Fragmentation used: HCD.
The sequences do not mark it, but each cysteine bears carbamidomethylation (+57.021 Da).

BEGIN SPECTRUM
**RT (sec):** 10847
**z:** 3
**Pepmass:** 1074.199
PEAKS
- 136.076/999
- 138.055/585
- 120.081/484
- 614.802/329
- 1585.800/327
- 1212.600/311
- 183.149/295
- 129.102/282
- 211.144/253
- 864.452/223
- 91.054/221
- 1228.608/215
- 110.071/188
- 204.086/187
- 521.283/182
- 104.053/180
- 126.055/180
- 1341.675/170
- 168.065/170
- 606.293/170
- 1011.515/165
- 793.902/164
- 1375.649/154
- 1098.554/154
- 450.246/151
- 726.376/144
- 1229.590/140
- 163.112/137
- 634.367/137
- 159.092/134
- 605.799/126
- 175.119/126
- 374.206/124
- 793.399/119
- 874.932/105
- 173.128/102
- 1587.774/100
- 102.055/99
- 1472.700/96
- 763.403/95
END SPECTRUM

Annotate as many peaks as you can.
175.12  y1
450.25  y3
521.28  y4
634.37  y5
763.40  y6
864.45  y7
1011.52  y8
1098.55  y9
1212.60  y10
1375.65  y11
1585.80  y13
793.40  y13^2
874.93  y14^2
1228.61  b12
614.80  b12^2
1341.68  b13
1472.70  b14
1229.59  b22^2
605.80  b12-H2O^2
606.29  b12-NH3^2
173.13  a2
183.15  PL-CO internal
211.14  PL internal
374.21  YPL internal
102.06  immonium E
104.05  immonium M
110.07  immonium H
120.08  immonium F
136.08  immonium Y
793.90  y13^2+i

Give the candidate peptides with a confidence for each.
SLGLFHSANTEALMYPLYNSFTELAQFR, 0.99

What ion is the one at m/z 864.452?
Peak m/z 864.452 -> y7: the last 7 residues (TELAQFR), charge 1+.

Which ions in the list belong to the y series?
y1, y3, y4, y5, y6, y7, y8, y9, y10, y11, y13 and y14.